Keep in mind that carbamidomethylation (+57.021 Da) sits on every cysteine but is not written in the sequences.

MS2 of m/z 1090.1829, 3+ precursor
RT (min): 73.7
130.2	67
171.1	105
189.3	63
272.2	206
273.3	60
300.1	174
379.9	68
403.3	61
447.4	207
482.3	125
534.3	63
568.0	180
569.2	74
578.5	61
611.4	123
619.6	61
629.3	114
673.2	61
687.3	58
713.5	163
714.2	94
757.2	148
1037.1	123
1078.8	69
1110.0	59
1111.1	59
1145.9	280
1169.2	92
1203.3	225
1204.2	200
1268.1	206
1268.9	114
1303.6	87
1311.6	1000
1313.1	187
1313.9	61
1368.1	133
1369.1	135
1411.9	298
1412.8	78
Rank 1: unidentified
Measured neutral mass: 3267.527 Da

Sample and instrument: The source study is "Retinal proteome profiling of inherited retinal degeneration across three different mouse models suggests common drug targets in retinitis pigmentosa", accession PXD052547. Organism: Mus musculus. The sample: material: retina; genotype: RhoP23H/WT heterozygous; health: retinitis pigmentosa model (autosomal dominant). Digest: trypsin. MS2 spectra: HCD, acquired on Orbitrap Fusion Lumos. Fragment tolerance: 0.5 m/z.